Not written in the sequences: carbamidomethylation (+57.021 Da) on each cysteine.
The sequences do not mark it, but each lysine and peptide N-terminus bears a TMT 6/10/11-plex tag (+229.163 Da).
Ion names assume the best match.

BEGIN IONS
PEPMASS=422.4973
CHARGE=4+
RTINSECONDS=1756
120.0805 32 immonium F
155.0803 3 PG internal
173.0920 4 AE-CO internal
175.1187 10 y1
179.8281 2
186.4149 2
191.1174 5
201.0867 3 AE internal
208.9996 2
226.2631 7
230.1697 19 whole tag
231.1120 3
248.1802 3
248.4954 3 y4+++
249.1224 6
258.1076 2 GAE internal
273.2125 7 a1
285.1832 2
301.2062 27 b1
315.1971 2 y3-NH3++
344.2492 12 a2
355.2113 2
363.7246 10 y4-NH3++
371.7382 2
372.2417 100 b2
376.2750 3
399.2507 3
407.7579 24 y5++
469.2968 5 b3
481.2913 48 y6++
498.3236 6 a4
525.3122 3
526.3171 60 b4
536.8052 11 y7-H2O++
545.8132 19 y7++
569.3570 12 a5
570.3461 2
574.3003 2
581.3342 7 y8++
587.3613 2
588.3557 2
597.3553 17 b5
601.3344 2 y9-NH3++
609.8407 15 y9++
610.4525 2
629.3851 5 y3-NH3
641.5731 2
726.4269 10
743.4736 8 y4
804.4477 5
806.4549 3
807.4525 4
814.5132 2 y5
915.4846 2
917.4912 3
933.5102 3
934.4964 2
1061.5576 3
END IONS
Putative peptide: AAPGAEFAPNKR
Certainty: 99%
Not ruled out: none found
Theoretical neutral mass: 1685.9619 Da
Matched intensity: 84%
Cleavages seen: 9 of 11
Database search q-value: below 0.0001
Organism: Homo sapiens

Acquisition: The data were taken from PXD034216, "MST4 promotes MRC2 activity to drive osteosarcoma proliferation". Sample from Homo sapiens. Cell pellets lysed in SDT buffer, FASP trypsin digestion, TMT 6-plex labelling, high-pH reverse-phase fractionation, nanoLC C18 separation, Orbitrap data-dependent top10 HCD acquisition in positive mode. Recorded for this sample: strain: SaOS-2; material: osteosarcoma cells; tmt mix: MST4 overexpression and empty vector control, three replicates each. The peptides result from digestion with trypsin. The instrument in this experiment was Orbitrap Fusion; ions were fragmented by HCD.